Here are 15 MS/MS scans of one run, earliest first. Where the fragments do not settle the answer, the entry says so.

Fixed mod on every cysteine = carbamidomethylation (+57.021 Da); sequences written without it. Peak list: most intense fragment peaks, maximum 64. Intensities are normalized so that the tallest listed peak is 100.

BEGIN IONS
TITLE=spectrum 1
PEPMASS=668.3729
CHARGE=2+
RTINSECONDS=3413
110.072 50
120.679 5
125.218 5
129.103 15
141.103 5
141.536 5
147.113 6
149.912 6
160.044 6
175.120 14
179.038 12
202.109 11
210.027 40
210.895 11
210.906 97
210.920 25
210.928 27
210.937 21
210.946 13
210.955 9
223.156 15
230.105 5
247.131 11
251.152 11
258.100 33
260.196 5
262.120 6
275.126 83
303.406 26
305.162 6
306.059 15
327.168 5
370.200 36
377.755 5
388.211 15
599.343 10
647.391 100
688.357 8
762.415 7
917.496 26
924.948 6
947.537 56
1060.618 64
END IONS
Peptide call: HHIGKDPLVYR with an M+1 precursor (confident, 99%)
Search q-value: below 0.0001; Protein's organism: Drosophila melanogaster
Fragment matches:
- 175.120: y1 +R
- 647.391: y5
- 762.415: y6 +D
- 947.537: y8 +GK
- 1060.618: y9 +I
- 599.343: y10^2+ +H
- 275.126: b2 +HH
- 388.211: b3 +I
- 688.357: b6 +GKD
- 370.200: b3-H2O
- 247.131: a2
- 223.156: int(HI-CO)
- 251.152: int(HI)
- 110.072: immonium H

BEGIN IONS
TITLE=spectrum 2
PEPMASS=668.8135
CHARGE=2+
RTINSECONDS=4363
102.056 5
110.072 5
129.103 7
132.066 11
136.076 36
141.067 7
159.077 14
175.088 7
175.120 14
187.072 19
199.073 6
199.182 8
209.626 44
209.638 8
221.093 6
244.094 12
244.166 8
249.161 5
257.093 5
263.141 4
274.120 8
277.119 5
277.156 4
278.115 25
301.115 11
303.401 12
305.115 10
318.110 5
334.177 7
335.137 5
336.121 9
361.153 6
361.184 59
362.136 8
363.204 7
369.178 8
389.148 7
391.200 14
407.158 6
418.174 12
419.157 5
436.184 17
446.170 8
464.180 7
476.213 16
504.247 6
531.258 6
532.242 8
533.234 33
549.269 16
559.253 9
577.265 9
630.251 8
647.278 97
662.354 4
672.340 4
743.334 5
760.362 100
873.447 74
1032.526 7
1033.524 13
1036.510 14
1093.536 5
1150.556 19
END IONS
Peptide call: GEGGYLINGN(+0.98)GER (confident, 99%)
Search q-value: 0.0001; Protein's organism: Drosophila melanogaster
Fragment matches:
- 175.120: y1 +R
- 361.184: y3 +GE
- 476.213: y4 +N(+0.98)
- 533.234: y5 +G
- 647.278: y6 +N
- 760.362: y7 +I
- 873.447: y8 +L
- 1036.510: y9 +Y
- 1093.536: y10 +G
- 1150.556: y11 +G
- 187.072: b2 +GE
- 244.094: b3 +G
- 301.115: b4 +G
- 464.180: b5 +Y
- 577.265: b6 +L
- 630.251: y6-NH3
- 743.334: y7-NH3
- 446.170: b5-H2O
- 559.253: b6-H2O
- 672.340: b7-H2O
- 159.077: a2
- 436.184: a5
- 549.269: a6
- 221.093: int(GY)
- 249.161: int(YL-CO)
- 277.156: int(YL)
- 278.115: int(GGY)
- 334.177: int(GYL)
- 391.200: int(GGYL)
- 407.158: int(EGGY)
- 102.056: immonium E
- 136.076: immonium Y

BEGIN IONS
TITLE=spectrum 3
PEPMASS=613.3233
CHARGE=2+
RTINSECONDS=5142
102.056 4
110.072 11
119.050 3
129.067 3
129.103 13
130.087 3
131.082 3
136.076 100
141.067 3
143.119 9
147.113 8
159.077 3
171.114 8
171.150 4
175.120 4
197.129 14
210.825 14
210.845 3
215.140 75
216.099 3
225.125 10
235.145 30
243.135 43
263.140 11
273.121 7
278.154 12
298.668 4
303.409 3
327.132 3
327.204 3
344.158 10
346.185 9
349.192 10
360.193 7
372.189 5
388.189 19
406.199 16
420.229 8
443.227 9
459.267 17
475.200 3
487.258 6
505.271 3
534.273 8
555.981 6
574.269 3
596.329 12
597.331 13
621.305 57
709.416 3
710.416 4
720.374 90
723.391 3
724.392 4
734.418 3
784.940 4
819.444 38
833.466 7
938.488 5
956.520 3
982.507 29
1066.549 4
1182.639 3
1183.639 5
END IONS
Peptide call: ELYVVSNAAMK with an M+1 precursor (confident, 99%)
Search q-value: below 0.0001; Protein's organism: Drosophila melanogaster
Fragment matches:
- 147.113: y1 +K
- 278.154: y2 +M
- 349.192: y3 +A
- 420.229: y4 +A
- 534.273: y5 +N
- 621.305: y6 +S
- 720.374: y7 +V
- 819.444: y8 +V
- 982.507: y9 +Y
- 243.135: b2 +EL
- 406.199: b3 +Y
- 505.271: b4 +V
- 129.103: y1-H2O
- 130.087: y1-NH3
- 225.125: b2-H2O
- 388.189: b3-H2O
- 487.258: b4-H2O
- 102.056: a1
- 215.140: a2
- 235.145: int(YV-CO)
- 263.140: int(YV)
- 273.121: int(SNA)
- 344.158: int(SNAA)
- 372.189: int(VSNA)
- 136.076: immonium Y

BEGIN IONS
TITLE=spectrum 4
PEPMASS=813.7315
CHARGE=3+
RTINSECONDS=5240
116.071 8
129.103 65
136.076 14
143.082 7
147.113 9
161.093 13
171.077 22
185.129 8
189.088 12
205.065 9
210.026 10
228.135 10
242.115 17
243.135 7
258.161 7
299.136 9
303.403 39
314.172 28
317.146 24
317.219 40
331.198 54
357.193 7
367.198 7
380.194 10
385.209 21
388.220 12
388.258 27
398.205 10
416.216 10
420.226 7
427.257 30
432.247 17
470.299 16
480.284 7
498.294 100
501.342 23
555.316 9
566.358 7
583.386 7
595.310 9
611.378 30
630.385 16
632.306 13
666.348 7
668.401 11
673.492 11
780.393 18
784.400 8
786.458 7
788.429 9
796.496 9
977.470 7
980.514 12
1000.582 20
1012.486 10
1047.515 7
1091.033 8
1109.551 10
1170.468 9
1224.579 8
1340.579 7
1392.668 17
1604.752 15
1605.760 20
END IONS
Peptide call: STAGVAGYKPDPADESLNAYTPSK (confident, 99%)
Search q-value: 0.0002; Specificity: one end was not made by the enzyme
Fragment matches:
- 147.113: y1 +K
- 331.198: y3 +PS
- 432.247: y4 +T
- 595.310: y5 +Y
- 666.348: y6 +A
- 780.393: y7 +N
- 980.514: y9 +SL
- 1109.551: y10 +E
- 1224.579: y11 +D
- 1392.668: y13 +PA
- 1604.752: y15 +PD
- 1012.486: y19^2+
- 189.088: b2 +ST
- 317.146: b4 +AG
- 416.216: b5 +V
- 1047.515: b11
- 129.103: y1-H2O
- 314.172: y3-NH3
- 171.077: b2-H2O
- 242.115: b3-H2O
- 299.136: b4-H2O
- 398.205: b5-H2O
- 161.093: a2
- 388.220: a5
- 228.135: int(AGV)
- 420.226: int(AGYK)
- 136.076: immonium Y
- 1605.760: y15 M+1

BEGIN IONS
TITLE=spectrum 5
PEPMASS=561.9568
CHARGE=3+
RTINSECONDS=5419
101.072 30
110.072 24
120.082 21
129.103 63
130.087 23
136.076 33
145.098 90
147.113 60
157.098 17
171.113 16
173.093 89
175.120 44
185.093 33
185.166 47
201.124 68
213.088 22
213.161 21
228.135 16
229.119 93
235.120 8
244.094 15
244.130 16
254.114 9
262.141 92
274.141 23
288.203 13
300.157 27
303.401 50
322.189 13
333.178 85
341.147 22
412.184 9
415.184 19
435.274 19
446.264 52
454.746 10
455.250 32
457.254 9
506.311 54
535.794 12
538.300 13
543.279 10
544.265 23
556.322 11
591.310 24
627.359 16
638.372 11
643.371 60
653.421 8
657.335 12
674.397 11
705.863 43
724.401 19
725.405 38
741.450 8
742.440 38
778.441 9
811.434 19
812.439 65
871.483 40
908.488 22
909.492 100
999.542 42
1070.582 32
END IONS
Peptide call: TATPDQAQEVHAFLR (confident, 99%)
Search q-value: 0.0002; Protein's organism: Drosophila melanogaster; Specificity: one end was not made by the enzyme
Fragment matches:
- 175.120: y1 +R
- 288.203: y2 +L
- 435.274: y3 +F
- 506.311: y4 +A
- 643.371: y5 +H
- 322.189: y5^2+
- 742.440: y6 +V
- 871.483: y7 +E
- 999.542: y8 +Q
- 1070.582: y9 +A
- 535.794: y9^2+
- 657.335: y11^2+ +DQ
- 705.863: y12^2+ +P
- 173.093: b2 +TA
- 274.141: b3 +T
- 591.310: y10-NH3^2+
- 145.098: a2
- 341.147: int(PDQ)
- 412.184: int(PDQA)
- 101.072: immonium Q
- 110.072: immonium H
- 120.082: immonium F

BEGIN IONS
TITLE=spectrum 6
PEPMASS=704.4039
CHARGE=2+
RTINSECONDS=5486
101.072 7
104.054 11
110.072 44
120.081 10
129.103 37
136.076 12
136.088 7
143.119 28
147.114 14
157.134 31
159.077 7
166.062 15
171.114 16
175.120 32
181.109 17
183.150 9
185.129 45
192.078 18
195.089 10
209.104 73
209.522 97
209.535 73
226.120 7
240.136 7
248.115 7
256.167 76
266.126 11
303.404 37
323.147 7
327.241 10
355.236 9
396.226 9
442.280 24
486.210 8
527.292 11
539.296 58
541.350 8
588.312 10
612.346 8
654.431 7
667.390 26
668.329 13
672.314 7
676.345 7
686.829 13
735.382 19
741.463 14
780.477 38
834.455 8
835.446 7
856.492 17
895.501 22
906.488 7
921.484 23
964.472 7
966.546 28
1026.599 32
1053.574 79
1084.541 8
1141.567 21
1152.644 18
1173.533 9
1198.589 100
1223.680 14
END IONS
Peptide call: ALAVSADLKPN(-17.03)GIR (likely, 70%)
Fragment matches:
- 175.120: y1 +R
- 539.296: y5
- 667.390: y6 +K
- 780.477: y7 +L
- 895.501: y8 +D
- 1053.574: y10 +SA
- 527.292: y10^2+
- 1152.644: y11 +V
- 1223.680: y12 +A
- 612.346: y12^2+
- 185.129: b2 +AL
- 256.167: b3 +A
- 355.236: b4 +V
- 157.134: a2
- 327.241: a4

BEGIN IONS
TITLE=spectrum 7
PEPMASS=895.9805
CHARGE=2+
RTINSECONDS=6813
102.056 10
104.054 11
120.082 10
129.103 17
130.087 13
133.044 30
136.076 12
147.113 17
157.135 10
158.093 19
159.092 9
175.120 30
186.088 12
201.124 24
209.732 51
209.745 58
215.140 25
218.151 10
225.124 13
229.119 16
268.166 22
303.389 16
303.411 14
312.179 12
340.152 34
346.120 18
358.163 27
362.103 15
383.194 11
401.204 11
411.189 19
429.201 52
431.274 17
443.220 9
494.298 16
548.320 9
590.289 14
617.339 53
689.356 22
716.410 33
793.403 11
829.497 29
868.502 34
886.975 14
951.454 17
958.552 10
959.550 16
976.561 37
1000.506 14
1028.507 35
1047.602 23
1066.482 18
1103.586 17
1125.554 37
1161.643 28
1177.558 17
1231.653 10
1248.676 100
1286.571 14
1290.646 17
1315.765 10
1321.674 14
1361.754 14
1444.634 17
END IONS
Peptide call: ELDAISNAFLVGEQRK with an M+1 precursor (confident, 99%)
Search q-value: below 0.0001; Protein's organism: Drosophila melanogaster
Fragment matches:
- 147.113: y1 +K
- 431.274: y3 +QR
- 617.339: y5 +GE
- 716.410: y6 +V
- 829.497: y7 +L
- 976.561: y8 +F
- 1047.602: y9 +A
- 1161.643: y10 +N
- 1248.676: y11 +S
- 1361.754: y12 +I
- 358.163: b3 +ELD
- 429.201: b4 +A
- 129.103: y1-H2O
- 130.087: y1-NH3
- 958.552: y8-H2O
- 1231.653: y11-NH3
- 225.124: b2-H2O
- 340.152: b3-H2O
- 411.189: b4-H2O
- 102.056: a1
- 215.140: a2
- 401.204: a4
- 886.975: parent-NH3^2+
- 158.093: int(NA-CO)
- 186.088: int(NA)
- 201.124: int(IS)
- 229.119: int(LD)
- 120.082: immonium F
- 959.550: y8-H2O M+1

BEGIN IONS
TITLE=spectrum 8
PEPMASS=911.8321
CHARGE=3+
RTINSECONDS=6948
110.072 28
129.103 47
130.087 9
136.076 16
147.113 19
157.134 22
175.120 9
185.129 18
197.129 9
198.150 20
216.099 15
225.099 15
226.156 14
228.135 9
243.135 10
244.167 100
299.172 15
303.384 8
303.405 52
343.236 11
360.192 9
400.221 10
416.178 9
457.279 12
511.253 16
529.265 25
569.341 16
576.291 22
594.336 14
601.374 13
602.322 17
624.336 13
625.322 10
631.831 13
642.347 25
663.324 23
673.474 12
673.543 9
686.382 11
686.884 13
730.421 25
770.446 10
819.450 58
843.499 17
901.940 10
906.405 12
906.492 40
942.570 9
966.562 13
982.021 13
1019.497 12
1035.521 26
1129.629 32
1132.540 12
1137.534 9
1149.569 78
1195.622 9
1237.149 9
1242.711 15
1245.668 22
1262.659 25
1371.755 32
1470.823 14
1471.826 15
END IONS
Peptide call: ALNTELKPVYLEVINESPQHNVPK with an M+1 precursor (confident, 99%)
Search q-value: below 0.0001; Protein's organism: Drosophila melanogaster
Fragment matches:
- 147.113: y1 +K
- 244.167: y2 +P
- 343.236: y3 +V
- 457.279: y4 +N
- 594.336: y5 +H
- 819.450: y7 +PQ
- 906.492: y8 +S
- 1035.521: y9 +E
- 1149.569: y10 +N
- 1262.659: y11 +I
- 631.831: y11^2+
- 982.021: y17^2+
- 185.129: b2 +AL
- 299.172: b3 +N
- 400.221: b4 +T
- 529.265: b5 +E
- 642.347: b6 +L
- 770.446: b7 +K
- 966.562: b9 +PV
- 1129.629: b10 +Y
- 1242.711: b11 +L
- 1371.755: b12 +E
- 686.382: b12^2+
- 1470.823: b13 +V
- 1195.622: b21^2+
- 129.103: y1-H2O
- 130.087: y1-NH3
- 226.156: y2-H2O
- 1132.540: y10-NH3
- 511.253: b5-H2O
- 624.336: b6-H2O
- 625.322: b6-NH3
- 157.134: a2
- 197.129: int(PV)
- 216.099: int(NT)
- 228.135: int(LN)
- 243.135: int(EL)
- 360.192: int(PVY)
- 576.291: int(PQHNV)
- 602.322: int(PVYLE)
- 110.072: immonium H
- 136.076: immonium Y
- 686.884: b12^2+ M+1
- 1471.826: b13 M+1

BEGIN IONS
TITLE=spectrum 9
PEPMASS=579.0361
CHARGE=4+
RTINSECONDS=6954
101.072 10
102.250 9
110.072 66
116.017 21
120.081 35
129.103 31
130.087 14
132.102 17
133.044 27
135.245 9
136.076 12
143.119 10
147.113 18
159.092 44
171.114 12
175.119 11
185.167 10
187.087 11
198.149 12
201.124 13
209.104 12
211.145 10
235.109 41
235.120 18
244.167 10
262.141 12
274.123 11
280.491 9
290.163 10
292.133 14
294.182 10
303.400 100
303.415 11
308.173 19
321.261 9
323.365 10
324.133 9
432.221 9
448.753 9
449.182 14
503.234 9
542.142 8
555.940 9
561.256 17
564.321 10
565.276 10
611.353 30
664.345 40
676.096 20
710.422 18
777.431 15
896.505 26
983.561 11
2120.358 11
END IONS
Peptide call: GIHADAVIPHWCVLHEGQCL with an M+1 precursor (probable, 90%)
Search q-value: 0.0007; Protein's organism: Drosophila melanogaster
Fragment matches:
- 132.102: y1 +L
- 292.133: y2 +C
- 171.114: b2 +GI
- 308.173: b3 +H
- 565.276: b6 +ADA
- 664.345: b7 +V
- 777.431: b8 +I
- 274.123: y2-H2O
- 290.163: b3-H2O
- 143.119: a2
- 324.133: int(HAD)
- 101.072: immonium Q
- 110.072: immonium H
- 133.044: immonium C(cam)
- 159.092: immonium W

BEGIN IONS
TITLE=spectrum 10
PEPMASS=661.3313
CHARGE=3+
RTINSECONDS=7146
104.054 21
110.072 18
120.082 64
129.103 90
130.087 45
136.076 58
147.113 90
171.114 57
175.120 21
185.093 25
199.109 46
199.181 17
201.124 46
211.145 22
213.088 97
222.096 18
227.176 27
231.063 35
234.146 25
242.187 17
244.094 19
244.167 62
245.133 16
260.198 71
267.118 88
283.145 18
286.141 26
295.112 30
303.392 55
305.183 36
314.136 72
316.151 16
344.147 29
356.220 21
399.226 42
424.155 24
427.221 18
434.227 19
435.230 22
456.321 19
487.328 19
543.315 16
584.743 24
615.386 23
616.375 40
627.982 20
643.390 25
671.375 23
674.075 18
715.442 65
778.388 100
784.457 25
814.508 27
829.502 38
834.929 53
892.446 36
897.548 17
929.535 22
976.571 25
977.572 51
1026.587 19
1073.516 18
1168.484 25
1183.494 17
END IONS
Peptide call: TPDIGGTNSSTDVVENILK and a sodium ion in place of a proton (+21.982 Da), position not fixed by the fragments (probable, 90%)
Protein's organism: Drosophila melanogaster
Fragment matches:
- 147.113: y1 +K
- 260.198: y2 +L
- 487.328: y4 +NI
- 244.167: y4^2+
- 616.375: y5 +E
- 715.442: y6 +V
- 814.508: y7 +V
- 778.388: y15^2+
- 834.929: y16^2+ +I
- 892.446: y17^2+ +D
- 199.109: b2 +TP
- 314.136: b3 +D
- 427.221: b4 +I
- 1168.484: b12
- 129.103: y1-H2O
- 130.087: y1-NH3
- 242.187: y2-H2O
- 171.114: a2
- 286.141: a3
- 399.226: a4

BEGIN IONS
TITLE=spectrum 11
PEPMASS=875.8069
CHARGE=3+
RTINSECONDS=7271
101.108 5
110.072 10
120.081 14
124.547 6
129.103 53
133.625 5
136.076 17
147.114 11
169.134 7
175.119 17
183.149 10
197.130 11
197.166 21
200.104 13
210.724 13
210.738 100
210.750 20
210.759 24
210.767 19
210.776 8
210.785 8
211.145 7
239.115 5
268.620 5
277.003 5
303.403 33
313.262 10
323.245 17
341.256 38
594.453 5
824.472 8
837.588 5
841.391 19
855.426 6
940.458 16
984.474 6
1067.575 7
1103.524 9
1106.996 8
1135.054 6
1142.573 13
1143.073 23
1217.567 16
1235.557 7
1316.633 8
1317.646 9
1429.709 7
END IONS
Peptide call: KVIPVETDANKLVNYVCGSNYLK with an M+1 precursor (probable, 90%)
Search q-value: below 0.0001; Protein's organism: Drosophila melanogaster
Fragment matches:
- 147.114: y1 +K
- 841.391: y7
- 940.458: y8 +V
- 1103.524: y9 +Y
- 1217.567: y10 +N
- 1316.633: y11 +V
- 1429.709: y12 +L
- 1142.573: y20^2+
- 341.256: b3 +KVI
- 1067.575: b10
- 129.103: y1-H2O
- 211.145: b2-NH3
- 323.245: b3-H2O
- 101.108: a1
- 313.262: a3
- 136.076: immonium Y
- 1143.073: y20^2+ M+1
- 1317.646: y11 M+1

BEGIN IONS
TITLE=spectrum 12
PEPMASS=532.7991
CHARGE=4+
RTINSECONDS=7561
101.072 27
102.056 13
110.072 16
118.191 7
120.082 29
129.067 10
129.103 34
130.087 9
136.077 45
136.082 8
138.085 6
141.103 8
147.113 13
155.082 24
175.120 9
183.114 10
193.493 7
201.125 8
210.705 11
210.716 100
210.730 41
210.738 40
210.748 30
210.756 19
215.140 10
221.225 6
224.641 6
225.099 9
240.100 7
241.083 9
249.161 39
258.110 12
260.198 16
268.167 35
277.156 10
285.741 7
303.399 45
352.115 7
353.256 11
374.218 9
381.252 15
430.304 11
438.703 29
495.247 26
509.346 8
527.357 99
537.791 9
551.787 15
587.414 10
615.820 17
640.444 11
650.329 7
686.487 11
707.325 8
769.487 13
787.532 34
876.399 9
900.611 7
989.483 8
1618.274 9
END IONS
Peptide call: HSGQSLHELLQQEIPGILK with an M+1 precursor (confident, 99%)
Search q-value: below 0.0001; Protein's organism: Drosophila melanogaster
Fragment matches:
- 147.113: y1 +K
- 260.198: y2 +L
- 430.304: y4 +GI
- 527.357: y5 +P
- 640.444: y6 +I
- 769.487: y7 +E
- 225.099: b2 +HS
- 876.399: b8
- 438.703: b8^2+
- 989.483: b9 +L
- 495.247: b9^2+
- 551.787: b10^2+ +L
- 615.820: b11^2+ +Q
- 129.103: y1-H2O
- 130.087: y1-NH3
- 268.167: int(IPG)
- 381.252: int(IPGI)
- 101.072: immonium Q
- 102.056: immonium E
- 110.072: immonium H

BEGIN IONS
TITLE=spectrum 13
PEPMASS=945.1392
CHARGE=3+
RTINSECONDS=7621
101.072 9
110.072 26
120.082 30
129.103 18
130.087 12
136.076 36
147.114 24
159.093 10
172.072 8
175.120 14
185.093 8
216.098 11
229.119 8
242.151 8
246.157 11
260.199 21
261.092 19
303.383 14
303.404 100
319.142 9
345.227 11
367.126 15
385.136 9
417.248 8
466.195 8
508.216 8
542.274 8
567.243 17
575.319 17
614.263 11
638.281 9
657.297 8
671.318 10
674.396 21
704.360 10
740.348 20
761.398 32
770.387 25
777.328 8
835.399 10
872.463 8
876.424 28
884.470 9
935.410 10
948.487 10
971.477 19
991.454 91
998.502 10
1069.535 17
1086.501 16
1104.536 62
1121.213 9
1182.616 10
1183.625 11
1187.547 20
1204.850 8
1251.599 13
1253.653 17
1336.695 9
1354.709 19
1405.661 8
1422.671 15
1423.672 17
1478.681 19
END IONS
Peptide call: IDFGTHVIDALATPGHTN(+0.98)GCMTYVIK with an M+1 precursor (probable, 90%)
Protein's organism: Drosophila melanogaster
Fragment matches:
- 147.114: y1 +K
- 260.199: y2 +I
- 971.477: y8
- 1086.501: y9 +N(+0.98)
- 1187.547: y10 +T
- 1478.681: y13 +PGH
- 229.119: b2 +ID
- 671.318: b6
- 770.387: b7 +V
- 998.502: b9 +ID
- 1069.535: b10 +A
- 1182.616: b11 +L
- 1253.653: b12 +A
- 1354.709: b13 +T
- 129.103: y1-H2O
- 130.087: y1-NH3
- 1336.695: b13-H2O
- 508.216: int(PGHTN(+0.98))
- 110.072: immonium H
- 120.082: immonium F
- 136.076: immonium Y
- 1183.625: b11 M+1

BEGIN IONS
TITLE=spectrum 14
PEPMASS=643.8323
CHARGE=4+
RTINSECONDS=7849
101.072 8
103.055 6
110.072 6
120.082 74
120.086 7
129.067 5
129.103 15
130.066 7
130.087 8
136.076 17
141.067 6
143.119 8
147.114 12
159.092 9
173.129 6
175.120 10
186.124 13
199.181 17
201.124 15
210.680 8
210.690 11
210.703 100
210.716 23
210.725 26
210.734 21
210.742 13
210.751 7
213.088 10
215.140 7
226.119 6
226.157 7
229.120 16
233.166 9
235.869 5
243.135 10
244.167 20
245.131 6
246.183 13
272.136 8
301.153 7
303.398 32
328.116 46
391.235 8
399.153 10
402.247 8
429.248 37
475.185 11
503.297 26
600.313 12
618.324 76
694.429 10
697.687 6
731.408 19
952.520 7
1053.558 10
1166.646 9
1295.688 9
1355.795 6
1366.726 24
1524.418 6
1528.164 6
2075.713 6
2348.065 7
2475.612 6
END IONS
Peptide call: ILELRDPDTLEAPDDFIDTINR with an M+1 precursor (probable, 90%)
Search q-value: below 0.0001; Protein's organism: Drosophila melanogaster
Fragment matches:
- 175.120: y1 +R
- 402.247: y3 +IN
- 503.297: y4 +T
- 618.324: y5 +D
- 731.408: y6 +I
- 952.520: b8
- 1053.558: b9 +T
- 1166.646: b10 +L
- 1295.688: b11 +E
- 1366.726: b12 +A
- 272.136: y2-NH3
- 600.313: y5-H2O
- 301.153: y5-NH3^2+
- 199.181: a2
- 328.116: int(DPD)
- 399.153: int(APDD)
- 475.185: int(PDDF)
- 120.082: immonium F

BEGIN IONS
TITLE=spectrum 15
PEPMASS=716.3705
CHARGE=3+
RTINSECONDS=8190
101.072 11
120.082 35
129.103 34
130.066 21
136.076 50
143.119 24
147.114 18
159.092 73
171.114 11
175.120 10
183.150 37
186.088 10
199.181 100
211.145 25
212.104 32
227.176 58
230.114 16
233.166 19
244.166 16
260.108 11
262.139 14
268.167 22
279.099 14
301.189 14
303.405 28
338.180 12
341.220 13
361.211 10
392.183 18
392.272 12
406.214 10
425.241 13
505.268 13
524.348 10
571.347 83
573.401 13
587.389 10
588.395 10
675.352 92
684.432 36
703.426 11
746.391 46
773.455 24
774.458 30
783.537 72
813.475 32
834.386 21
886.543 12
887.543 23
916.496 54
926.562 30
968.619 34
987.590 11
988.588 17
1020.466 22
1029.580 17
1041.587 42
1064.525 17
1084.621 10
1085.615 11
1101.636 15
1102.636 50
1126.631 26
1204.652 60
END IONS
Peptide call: IFGEQMQWPLGIAPTAMQK with an M+1 precursor (probable, 90%)
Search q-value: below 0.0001
Fragment matches:
- 147.114: y1 +K
- 406.214: y3 +MQ
- 675.352: y6 +PTA
- 338.180: y6^2+
- 746.391: y7 +A
- 916.496: y9 +GI
- 1029.580: y10 +L
- 1126.631: y11 +P
- 834.386: b7
- 1020.466: b8 +W
- 129.103: y1-H2O
- 233.166: a2
- 268.167: int(PLG)
- 101.072: immonium Q
- 120.082: immonium F
- 159.092: immonium W

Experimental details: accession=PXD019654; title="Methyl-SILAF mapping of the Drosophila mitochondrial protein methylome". The sample was obtained from Drosophila melanogaster. Proteolysis: trypsin. Peptide fragmentation: HCD.